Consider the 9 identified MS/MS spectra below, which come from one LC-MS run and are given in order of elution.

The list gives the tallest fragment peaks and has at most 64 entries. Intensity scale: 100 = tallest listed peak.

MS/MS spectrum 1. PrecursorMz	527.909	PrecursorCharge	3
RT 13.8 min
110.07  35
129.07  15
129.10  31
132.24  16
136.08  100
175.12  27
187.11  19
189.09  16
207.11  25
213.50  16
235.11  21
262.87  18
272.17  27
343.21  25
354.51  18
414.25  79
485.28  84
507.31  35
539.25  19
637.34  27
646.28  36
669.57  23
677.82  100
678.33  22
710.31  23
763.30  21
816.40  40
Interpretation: YAGQGSDTESTAAAPR
Conf.: 90%
Formula: C64H100N20O27
Share of listed intensity explained: 44%
Peak identities:
internal-AG	129.07
immonium Y	136.08
y1+	175.12
a2+	207.11
b2+	235.11
y2+	272.17
y3+	343.21
y4+	414.25
y5+	485.28

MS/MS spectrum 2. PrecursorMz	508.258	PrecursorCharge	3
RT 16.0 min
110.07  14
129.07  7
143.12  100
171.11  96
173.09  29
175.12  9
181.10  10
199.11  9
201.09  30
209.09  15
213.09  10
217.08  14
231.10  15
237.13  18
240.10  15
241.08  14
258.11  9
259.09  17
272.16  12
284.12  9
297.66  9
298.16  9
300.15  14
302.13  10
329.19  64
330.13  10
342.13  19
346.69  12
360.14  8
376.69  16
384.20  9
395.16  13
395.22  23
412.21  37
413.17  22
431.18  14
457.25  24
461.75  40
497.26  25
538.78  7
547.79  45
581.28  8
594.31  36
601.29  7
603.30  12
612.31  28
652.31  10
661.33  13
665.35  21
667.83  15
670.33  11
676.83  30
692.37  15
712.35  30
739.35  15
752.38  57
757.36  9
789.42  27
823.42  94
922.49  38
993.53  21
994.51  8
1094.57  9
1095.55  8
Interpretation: VAEETAVASAHQPGR
Conf.: 99%
Formula: C63H103N21O23
Share of listed intensity explained: 77%
Peak identities:
immonium H	110.07
a2+	143.12
b2+	171.11
internal-TA	173.09
y1+	175.12
internal-AE	201.09
internal-ET-H2O	213.09
internal-ET	231.10
internal-EE-H2O	241.08
internal-EE	259.09
internal-ETA-H2O	284.12
y5++	297.66
b3+	300.15
internal-ETA	302.13
y3+	329.19
internal-AEE	330.13
internal-EET-H2O	342.13
internal-EET	360.14
y7++	376.69
y8++	412.21
internal-AEET	431.18
y4+	457.25
y9++	461.75
y10++	497.26
y11-H2O++	538.78
y11++	547.79
y5+	594.31
b6+	601.29
y12-H2O++	603.30
y12++	612.31
y6+	665.35
y13-H2O++	667.83
y13++	676.83
y14++	712.35
y7+	752.38
y8+	823.42
y9+	922.49
y10+	993.53
y11+	1094.57

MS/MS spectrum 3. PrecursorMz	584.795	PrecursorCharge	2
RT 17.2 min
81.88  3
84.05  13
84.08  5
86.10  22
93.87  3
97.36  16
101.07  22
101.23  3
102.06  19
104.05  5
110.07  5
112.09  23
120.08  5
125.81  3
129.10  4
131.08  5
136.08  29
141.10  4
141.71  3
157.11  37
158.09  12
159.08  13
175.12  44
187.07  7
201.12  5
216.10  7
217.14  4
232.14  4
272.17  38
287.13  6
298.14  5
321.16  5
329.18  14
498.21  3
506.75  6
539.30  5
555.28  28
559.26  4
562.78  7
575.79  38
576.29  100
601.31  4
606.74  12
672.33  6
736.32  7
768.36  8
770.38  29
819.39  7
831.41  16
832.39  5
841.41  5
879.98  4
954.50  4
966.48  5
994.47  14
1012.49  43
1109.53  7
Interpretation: RPFTSGANYR
Conf.: 90%
Formula: C51H77N17O15
Share of listed intensity explained: 52%
Peak identities:
immonium R-NH3	112.09
immonium F	120.08
immonium Y	136.08
y1-H2O+	157.11
y1-NH3+	158.09
y1+	175.12
internal-SGA	216.10
y2-NH3+	321.16
y9++	506.75
precursor-H2O++	575.79
precursor-NH3++	576.29
y7+	768.36
b8+	831.41
a9+	966.48
b9+	994.47
y9+	1012.49

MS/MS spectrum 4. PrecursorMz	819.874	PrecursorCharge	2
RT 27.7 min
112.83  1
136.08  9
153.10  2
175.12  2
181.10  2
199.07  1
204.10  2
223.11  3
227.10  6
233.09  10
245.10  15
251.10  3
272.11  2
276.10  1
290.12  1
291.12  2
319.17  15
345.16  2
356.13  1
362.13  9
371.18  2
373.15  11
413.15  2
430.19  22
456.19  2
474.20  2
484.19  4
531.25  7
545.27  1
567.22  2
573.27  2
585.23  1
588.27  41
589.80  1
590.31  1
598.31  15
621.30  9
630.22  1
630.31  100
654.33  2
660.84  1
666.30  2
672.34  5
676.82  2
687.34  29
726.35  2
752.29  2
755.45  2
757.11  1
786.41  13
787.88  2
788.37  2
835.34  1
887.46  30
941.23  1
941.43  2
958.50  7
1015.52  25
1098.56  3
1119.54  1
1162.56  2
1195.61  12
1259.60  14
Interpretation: YSEPM[+15.9949]GATVVGPDGSR
Conf.: 99%
Formula: C68H107N19O26S
Share of listed intensity explained: 82%
Peak identities:
immonium Y	136.08
y1+	175.12
a2+	223.11
internal-EP	227.10
b2-H2O+	233.09
internal-PM[+15.9949]	245.10
b2+	251.10
internal-M[+15.9949]GA	276.10
y3+	319.17
b3-H2O+	362.13
internal-PM[+15.9949]GA	373.15
internal-PM[+15.9949]GAT	474.20
y5+	531.25
internal-PM[+15.9949]GATV	573.27
y6+	588.27
y13-CH4SO++	598.31
y13-H2O++	621.30
y13++	630.31
y7+	687.34
b7+	752.29
y8+	786.41
y9+	887.46
y10+	958.50
y11+	1015.52
y12+	1162.56
y13-CH4SO+	1195.61
y13+	1259.60

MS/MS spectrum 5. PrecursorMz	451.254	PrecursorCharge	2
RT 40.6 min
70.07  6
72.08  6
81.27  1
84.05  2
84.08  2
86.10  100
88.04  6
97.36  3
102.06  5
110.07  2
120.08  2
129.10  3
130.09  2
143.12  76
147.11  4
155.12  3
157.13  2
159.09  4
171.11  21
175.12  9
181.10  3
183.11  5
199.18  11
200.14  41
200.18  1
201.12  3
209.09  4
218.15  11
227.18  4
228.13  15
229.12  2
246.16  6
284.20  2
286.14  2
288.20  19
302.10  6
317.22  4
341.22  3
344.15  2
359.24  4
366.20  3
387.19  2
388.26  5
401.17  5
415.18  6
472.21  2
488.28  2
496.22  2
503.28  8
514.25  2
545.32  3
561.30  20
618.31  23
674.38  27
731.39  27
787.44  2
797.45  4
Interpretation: GLLDDAVAK
Conf.: 99%
Formula: C39H68N10O14
Share of listed intensity explained: 70%
Peak identities:
immonium V	72.08
immonium K-NH3	84.08
immonium L/I	86.10
immonium D	88.04
y1-H2O+	129.10
y1-NH3+	130.09
a2+	143.12
y1+	147.11
b2+	171.11
internal-LL-CO	199.18
y2-H2O+	200.14
y2-NH3+	201.12
y2+	218.15
internal-LL	227.18
internal-LD	229.12
b3+	284.20
internal-DAV	286.14
internal-DDA	302.10
y3+	317.22
internal-LDD	344.15
y7++	366.20
y4+	388.26
internal-DDAV	401.17
internal-LDDA	415.18
y5+	503.28
b5+	514.25
y6+	618.31
y7+	731.39

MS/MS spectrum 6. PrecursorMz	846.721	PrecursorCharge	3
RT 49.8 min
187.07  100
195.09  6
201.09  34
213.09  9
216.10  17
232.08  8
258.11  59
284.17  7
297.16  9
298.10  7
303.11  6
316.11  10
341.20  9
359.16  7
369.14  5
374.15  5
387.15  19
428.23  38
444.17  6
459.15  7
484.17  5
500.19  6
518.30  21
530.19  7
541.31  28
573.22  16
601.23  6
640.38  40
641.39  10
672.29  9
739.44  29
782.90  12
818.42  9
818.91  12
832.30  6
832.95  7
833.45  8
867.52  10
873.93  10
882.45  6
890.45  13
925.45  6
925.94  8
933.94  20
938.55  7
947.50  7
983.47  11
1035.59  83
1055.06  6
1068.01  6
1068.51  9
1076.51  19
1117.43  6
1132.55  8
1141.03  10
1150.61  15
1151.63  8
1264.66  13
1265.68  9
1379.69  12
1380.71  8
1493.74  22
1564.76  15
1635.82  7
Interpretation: DAAEGEVCQAANDNDPAQVVISGHK
Conf.: 90%
Peak identities:
b2+	187.07
internal-GH	195.09
internal-AE	201.09
internal-DP	213.09
internal-CQ	232.08
b3+	258.11
y2+	284.17
internal-PAQ	297.16
internal-EGE-H2O	298.10
internal-CQA	303.11
internal-EGE	316.11
y3+	341.20
a4+	359.16
b4-H2O+	369.14
internal-CQAA	374.15
b4+	387.15
y4+	428.23
b5+	444.17
internal-NDND	459.15
y10++	518.30
y5+	541.31
b6+	573.22
y6+	640.38
b7+	672.29
y7+	739.44
y15++	782.90
y16++	818.42
y8+	867.52
y17-NH3++	873.93
y17++	882.45
y18++	933.94
y19++	983.47
y10+	1035.59
y21++	1076.51
y22++	1141.03
y11+	1150.61
y12+	1264.66
y13+	1379.69
y14+	1493.74
y15+	1564.76
y16+	1635.82

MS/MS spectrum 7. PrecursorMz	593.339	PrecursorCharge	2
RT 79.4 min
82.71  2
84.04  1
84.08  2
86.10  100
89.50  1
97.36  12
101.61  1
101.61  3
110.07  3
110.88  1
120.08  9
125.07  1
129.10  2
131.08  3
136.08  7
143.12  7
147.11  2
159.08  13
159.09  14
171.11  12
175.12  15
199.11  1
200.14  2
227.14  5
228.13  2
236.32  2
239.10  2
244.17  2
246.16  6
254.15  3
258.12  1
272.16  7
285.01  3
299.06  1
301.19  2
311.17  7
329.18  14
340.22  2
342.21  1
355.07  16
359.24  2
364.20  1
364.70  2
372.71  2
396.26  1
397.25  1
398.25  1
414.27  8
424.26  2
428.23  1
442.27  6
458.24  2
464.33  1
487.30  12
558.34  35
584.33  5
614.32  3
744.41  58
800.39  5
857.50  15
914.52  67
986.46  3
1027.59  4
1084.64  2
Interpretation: TGIGLWAQLAR
Conf.: 99%
Formula: C54H88N16O14
Share of listed intensity explained: 80%
Peak identities:
immonium Q-NH3	84.04
immonium L/I	86.10
a2+	131.08
internal-GI-CO	143.12
b2+	159.08
immonium W	159.09
internal-GI	171.11
y1+	175.12
internal-GIG	228.13
a3+	244.17
y2+	246.16
b3-H2O+	254.15
internal-WA	258.12
b3+	272.16
a4+	301.19
b4-H2O+	311.17
b4+	329.18
y3-NH3+	342.21
y3+	359.24
y6-NH3++	364.20
y6++	372.71
a5+	414.27
b5-H2O+	424.26
internal-GLWA	428.23
b5+	442.27
y4+	487.30
y5+	558.34
precursor-H2O++	584.33
y6+	744.41
y7+	857.50
y8+	914.52

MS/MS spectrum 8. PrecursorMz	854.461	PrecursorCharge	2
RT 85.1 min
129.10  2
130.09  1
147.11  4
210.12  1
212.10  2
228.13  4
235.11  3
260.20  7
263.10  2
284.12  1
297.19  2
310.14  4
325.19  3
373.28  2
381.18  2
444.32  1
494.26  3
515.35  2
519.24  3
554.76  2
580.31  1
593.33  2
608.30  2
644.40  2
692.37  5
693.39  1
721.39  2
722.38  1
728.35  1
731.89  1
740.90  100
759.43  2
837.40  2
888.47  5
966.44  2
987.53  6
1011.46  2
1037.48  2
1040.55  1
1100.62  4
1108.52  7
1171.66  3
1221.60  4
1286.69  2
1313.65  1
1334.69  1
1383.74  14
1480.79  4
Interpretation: GGLPPDALVEDEAAILK
Conf.: 99%
Formula: C76H126N18O26
Share of listed intensity explained: 84%
Peak identities:
y1-H2O+	129.10
y1-NH3+	130.09
y1+	147.11
b3-H2O+	210.12
b3+	228.13
y2+	260.20
internal-PDA	284.12
a4+	297.19
internal-PPD	310.14
b4+	325.19
y3+	373.28
internal-PPDA	381.18
y4+	444.32
internal-PPDAL	494.26
y5+	515.35
a7+	580.31
internal-PPDALV	593.33
b7+	608.30
y6+	644.40
y13++	692.37
a8+	693.39
b8+	721.39
y14-H2O++	731.89
y14++	740.90
y7+	759.43
y8+	888.47
y9+	987.53
y10+	1100.62
y11+	1171.66
y12+	1286.69
y13+	1383.74
y14+	1480.79

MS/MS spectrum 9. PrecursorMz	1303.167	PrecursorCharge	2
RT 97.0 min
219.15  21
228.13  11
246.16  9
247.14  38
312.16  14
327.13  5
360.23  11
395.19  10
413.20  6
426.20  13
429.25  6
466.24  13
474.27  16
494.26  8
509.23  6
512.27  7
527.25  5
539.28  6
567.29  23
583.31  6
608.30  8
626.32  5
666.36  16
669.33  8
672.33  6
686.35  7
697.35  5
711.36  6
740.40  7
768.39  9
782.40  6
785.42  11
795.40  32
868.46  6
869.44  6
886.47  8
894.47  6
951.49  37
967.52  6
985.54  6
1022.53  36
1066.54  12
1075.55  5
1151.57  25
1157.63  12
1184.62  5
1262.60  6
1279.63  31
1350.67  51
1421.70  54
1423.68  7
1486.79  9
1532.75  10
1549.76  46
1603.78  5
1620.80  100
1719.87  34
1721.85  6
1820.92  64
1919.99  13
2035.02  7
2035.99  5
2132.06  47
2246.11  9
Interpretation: FVINPDVTVAQAAQEAGVEVTGYAR
Conf.: 99%
Formula: C115H181N31O38
Share of listed intensity explained: 87%
Peak identities:
a2+	219.15
internal-IN	228.13
y2+	246.16
b2+	247.14
internal-PDV	312.16
internal-NPD	327.13
b3+	360.23
internal-PDVT	413.20
internal-NPDV	426.20
y4+	466.24
b4+	474.27
internal-PDVTV	512.27
y5+	567.29
internal-PDVTVA	583.31
y6+	666.36
b6-NH3+	669.33
b6+	686.35
b7-NH3+	768.39
b7+	785.42
y7+	795.40
b8-H2O+	868.46
b8-NH3+	869.44
b8+	886.47
y8+	894.47
y9+	951.49
b9+	985.54
y10+	1022.53
y21++	1066.54
y11+	1151.57
b11+	1184.62
y12-NH3+	1262.60
y12+	1279.63
y13+	1350.67
y14+	1421.70
y15-NH3+	1532.75
y15+	1549.76
y16-NH3+	1603.78
y16+	1620.80
y17+	1719.87
y18+	1820.92
y19+	1919.99
y20+	2035.02
y21+	2132.06
y22+	2246.11

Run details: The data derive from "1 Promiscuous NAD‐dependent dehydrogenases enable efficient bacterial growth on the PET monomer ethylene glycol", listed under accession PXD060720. Sample from Paracoccus denitrificans SD1. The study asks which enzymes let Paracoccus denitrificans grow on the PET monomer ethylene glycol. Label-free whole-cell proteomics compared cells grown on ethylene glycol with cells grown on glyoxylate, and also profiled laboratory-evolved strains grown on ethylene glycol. Sample conditions: material: cells. The sample was digested using trypsin. Acquisition: HCD on Orbitrap Exploris 480.